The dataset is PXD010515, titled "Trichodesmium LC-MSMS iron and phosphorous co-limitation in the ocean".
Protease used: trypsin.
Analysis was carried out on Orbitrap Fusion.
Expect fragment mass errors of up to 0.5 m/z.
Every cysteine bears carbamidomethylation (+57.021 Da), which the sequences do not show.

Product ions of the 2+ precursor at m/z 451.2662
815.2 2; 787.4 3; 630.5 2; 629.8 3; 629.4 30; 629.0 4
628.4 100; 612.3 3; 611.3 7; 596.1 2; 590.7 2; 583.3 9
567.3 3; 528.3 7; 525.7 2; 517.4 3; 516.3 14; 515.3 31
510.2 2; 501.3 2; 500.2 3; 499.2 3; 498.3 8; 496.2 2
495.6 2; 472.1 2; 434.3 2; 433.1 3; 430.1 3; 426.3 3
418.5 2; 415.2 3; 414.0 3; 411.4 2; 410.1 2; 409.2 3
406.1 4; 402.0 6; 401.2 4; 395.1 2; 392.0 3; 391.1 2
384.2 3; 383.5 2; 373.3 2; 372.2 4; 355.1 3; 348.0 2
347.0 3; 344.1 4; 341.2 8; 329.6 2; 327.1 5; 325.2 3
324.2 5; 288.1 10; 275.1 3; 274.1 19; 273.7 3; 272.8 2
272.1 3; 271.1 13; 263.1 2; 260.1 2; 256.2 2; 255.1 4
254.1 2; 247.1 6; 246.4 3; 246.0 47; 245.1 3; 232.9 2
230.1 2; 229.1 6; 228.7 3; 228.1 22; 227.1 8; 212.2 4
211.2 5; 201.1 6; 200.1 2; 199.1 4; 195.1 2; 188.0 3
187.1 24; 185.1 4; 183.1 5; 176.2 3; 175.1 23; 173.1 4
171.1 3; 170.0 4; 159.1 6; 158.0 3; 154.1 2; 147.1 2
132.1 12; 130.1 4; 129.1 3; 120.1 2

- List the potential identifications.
  SWLNILR (prob. 99%)

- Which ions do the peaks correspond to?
  175.1 (y1 +R); 288.1 (y2 +L); 401.2 (y3 +I); 515.3 (y4 +N); 628.4 (y5 +L); 274.1 (b2 +SW); 158.0 (y1-NH3); 271.1 (y2-NH3); 384.2 (y3-NH3); 498.3 (y4-NH3); 611.3 (y5-NH3); 246.0 (a2); 159.1 (imm(W)); 499.2 (y4-NH3 isotope); 516.3 (y4 isotope); 612.3 (y5-NH3 isotope)

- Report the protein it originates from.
  Cobyric acid synthase (cobQ, Q10XP0), residues 441 to 447.